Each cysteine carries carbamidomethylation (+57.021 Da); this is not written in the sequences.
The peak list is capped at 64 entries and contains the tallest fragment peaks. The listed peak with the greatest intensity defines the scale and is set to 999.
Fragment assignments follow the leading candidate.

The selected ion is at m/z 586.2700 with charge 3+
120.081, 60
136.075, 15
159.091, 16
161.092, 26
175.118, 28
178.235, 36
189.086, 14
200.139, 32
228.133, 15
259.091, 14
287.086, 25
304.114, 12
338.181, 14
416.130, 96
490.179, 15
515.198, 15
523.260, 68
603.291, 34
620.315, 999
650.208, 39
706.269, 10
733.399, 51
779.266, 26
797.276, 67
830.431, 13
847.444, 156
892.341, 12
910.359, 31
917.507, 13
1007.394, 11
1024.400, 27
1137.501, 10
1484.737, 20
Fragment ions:
- 175.118: y_1 +R
- 338.181: y_2 +Y
- 523.260: y_4 +GQ
- 620.315: y_5 +P
- 733.399: y_6 +I
- 847.444: y_7 +N
- 189.086: b_2 +TS
- 304.114: b_3 +D
- 490.179: b_5 +AD
- 650.208: b_6 +C
- 797.276: b_7 +F
- 910.359: b_8 +I
- 1024.400: b_9 +N
- 1137.501: b_10 +I
- 603.291: y_5-17
- 779.266: b_7-18
- 892.341: b_8-18
- 161.092: a_2
- 200.139: internal-IN-28
- 228.133: internal-IN
- 120.081: imm F
- 136.075: imm Y
Suggested sequence: TSDADCFINIPGQYR
Reliability: secure, 99%
Formula: C75H113N21O26S | Calculated monoisotopic mass: 1755.7886 Da | Error: -0.3 ppm | Share of listed intensity explained: 87% | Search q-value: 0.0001 | Protein's organism: Trichoplusia ni | Observed mass: 1755.788 Da

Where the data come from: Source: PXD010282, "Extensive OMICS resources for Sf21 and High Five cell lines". The study covers Spodoptera frugiperda and Trichoplusia ni. Recorded for this sample: strain: High Five; material: cells; extract: tryptic peptides, high pH reversed-phase prefractionated; method: MaxQuant Andromeda peak list, HCD FTMS. Proteins were cut into peptides with trypsin. Note that fragments of known charge are reported as if singly charged.